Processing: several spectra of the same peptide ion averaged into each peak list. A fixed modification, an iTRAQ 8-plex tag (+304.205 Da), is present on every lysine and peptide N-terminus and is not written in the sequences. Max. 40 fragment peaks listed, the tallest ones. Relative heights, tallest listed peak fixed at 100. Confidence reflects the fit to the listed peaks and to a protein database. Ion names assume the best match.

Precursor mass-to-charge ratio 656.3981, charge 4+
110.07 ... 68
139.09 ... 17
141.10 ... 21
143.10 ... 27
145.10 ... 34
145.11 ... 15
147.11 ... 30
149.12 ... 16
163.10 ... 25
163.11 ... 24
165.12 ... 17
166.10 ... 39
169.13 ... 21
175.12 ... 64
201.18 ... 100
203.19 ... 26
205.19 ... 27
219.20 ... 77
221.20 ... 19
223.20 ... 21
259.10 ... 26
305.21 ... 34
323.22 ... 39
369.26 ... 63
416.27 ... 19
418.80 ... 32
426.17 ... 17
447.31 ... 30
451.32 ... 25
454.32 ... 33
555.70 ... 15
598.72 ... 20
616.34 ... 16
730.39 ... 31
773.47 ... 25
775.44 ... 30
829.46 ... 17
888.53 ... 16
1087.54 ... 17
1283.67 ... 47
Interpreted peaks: y1 = 175.12 | y3 = 416.27 | y5 = 616.34 | y6 = 730.39 | y7 = 829.46 | y9 = 1087.54 | y11 = 1283.67 | b1²⁺ = 369.26 | b2²⁺ = 418.80 | b3²⁺ = 454.32 | b4³⁺ = 447.31 | b7³⁺ = 555.70 | b8³⁺ = 598.72 | tag ion = 305.21
Possible sequences:
#1 KVAKPVEEVNAEIQR (confidence 99%)
Modifications: only the fixed ones | Calculated mass: 2621.5633 Da | Backbone bonds with an ion: 11 of 14 | Organism: Escherichia coli

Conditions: The sample originates from Escherichia coli. Fragmentation by HCD.